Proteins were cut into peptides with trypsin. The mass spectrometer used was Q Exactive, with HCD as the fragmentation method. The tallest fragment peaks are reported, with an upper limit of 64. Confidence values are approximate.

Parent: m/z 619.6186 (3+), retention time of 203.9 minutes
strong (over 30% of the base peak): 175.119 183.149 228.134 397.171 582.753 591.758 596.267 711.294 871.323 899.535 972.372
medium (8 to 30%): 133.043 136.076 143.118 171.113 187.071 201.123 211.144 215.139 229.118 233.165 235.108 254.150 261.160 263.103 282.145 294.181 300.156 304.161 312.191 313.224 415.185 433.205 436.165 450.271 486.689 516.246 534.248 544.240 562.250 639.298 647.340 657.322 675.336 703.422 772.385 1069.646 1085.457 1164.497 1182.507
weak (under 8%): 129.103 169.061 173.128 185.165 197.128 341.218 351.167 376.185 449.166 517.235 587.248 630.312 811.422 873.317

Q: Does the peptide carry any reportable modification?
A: Yes (carbamidomethylation on C10).

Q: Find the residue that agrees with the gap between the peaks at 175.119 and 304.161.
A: The gap equals 129.042 and corresponds to glutamate (E), which has a residue mass of 129.043.

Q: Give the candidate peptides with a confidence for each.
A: EGIDFLPLTC(cam)DYEER
Confidence: 0.99

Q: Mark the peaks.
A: 133.04 imm C(cam), 136.08 imm Y, 143.12 int GI-CO, 169.06 b2-H2O, 171.11 int GI, 175.12 y1, 183.15 int LP-CO, 187.07 b2, 197.13 int LT-H2O, 201.12 int ID-CO, 211.14 int LP, 215.14 int LT, 229.12 int ID, 233.17 int FL-CO, 235.11 int DF-CO, 261.16 int FL, 263.10 int DF, 282.15 b3-H2O, 294.18 int PLT-H2O, 300.16 b3, 304.16 y2, 312.19 int PLT, 376.19 int IDF, 397.17 b4-H2O, 415.19 b4, 433.21 y3, 436.17 y6++, 486.69 y7++, 544.24 b5-H2O, 562.25 b5, 582.75 y9-H2O++, 587.25 int PLTC(cam)D, 591.76 y9++, 596.27 y4, 639.30 y10-H2O++, 647.34 a6, 657.32 b6-H2O, 675.34 b6, 711.29 y5, 772.39 b7, 871.32 y6, 972.37 y7, 1085.46 y8, 1164.50 y9-H2O, 1182.51 y9

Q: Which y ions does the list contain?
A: y1, y2, y3, y4, y5, y6, y7, y8 and y9.

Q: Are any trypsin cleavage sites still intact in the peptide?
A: Zero.